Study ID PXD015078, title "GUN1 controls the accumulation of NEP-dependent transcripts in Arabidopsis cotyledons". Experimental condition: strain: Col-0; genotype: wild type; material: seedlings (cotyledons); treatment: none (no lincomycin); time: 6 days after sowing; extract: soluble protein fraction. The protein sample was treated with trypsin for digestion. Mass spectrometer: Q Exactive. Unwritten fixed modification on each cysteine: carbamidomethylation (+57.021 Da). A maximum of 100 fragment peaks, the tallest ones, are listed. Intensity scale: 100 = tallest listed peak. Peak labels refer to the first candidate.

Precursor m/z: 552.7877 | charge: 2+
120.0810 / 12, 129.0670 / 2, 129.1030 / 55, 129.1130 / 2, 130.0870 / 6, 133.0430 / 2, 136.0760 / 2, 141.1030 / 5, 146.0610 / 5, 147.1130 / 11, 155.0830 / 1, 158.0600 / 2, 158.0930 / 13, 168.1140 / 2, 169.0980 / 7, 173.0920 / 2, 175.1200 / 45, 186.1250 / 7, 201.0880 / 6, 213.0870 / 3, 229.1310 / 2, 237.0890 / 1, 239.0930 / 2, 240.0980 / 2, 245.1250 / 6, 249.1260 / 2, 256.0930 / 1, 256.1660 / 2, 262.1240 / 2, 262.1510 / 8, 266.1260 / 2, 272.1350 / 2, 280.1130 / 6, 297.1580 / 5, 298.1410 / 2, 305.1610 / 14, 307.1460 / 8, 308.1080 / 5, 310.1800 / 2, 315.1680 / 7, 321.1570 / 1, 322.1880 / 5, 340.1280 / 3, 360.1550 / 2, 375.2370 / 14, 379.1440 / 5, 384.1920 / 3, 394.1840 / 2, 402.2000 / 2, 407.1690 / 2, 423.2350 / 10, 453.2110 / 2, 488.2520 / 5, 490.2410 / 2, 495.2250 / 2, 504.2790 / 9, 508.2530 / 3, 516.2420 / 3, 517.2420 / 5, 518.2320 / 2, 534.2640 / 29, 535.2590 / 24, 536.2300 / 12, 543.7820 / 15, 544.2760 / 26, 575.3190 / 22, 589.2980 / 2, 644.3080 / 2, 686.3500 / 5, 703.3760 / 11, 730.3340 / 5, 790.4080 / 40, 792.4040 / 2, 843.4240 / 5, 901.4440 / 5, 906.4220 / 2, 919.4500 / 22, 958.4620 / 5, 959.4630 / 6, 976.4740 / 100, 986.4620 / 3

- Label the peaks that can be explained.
  976.4740	y9
175.1200	y1
790.4080	y7
544.2760	precursor-17^2
575.3190	y5
919.4500	y8
543.7820	precursor-18^2
375.2370	y3
158.0930	y1-17
703.3760	y6
504.2790	y4
262.1510	y2
169.0980	b2-17
186.1250	b2
315.1680	b3
245.1250	y2-17
201.0880	internal AE
297.1580	b3-18
958.4620	y9-18
730.3340	b7
686.3500	y6-17
843.4240	b8
901.4440	y8-18
384.1920	b4-18
298.1410	b3-17
168.1140	b2-18
129.1130	immonium R
173.0920	internal AE-28
402.2000	b4

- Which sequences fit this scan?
  KGESQAEISR - 99%

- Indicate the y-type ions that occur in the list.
  y1, y2, y3, y4, y5, y6, y7, y8 and y9.

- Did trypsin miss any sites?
  Yes; the enzyme missed 1, after K1.

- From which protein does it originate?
  Probable 2-carboxy-D-arabinitol-1-phosphatase (At5g22620, Q9FNJ9), residues 78 to 87 (not unique: other genes encoding it, 4).

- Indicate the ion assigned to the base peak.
  m/z 976.4740 is y9: the last 9 residues (GESQAEISR), charge 1+.